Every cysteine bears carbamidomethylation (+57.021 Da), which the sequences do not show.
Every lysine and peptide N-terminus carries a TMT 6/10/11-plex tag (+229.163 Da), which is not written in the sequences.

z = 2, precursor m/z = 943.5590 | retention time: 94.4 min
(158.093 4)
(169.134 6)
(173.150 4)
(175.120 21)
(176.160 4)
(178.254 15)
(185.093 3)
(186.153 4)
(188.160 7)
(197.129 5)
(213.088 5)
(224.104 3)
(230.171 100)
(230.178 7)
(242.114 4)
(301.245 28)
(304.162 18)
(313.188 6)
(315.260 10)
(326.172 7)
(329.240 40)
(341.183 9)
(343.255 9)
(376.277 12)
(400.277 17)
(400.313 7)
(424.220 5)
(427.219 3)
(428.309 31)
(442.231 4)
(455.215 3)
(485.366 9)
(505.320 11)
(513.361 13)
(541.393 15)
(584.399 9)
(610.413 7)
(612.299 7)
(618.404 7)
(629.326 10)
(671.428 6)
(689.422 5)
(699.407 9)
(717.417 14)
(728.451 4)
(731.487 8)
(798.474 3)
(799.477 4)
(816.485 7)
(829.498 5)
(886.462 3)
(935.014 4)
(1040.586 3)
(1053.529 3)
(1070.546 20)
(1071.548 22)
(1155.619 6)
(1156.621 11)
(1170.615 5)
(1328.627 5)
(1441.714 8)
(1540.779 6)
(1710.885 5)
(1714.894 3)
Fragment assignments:
230.171 whole tag
400.277 b2
513.361 b3
376.277 y1
505.320 y2
315.260 a1
485.366 a3
343.255 b1
584.399 b4
731.487 y4
618.404 y3
1155.619 b10
671.428 b5
829.498 b7
728.451 b6
1040.586 b9
Rank 1: LGLASGTNPDLIEK
Conf.: 0.99
Mods: only the fixed ones | Monoisotopic mass: 1885.0926 Da | Matched intensity: 35% | Bonds covered: 12 of 13 | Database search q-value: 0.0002 | Protein: Endonuclease III (nth, B8G019) | Residues: 146-159 | Measured neutral mass: 1885.103 Da

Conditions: The sample originates from Desulfitobacterium hafniense DCB-2. Conditions of this sample: strain: DCB-2; material: cells; extract: OFF-Gel peptide fraction; fraction: 02. Protein cleavage by trypsin. Spectra were recorded on Orbitrap Fusion Lumos using HCD fragmentation.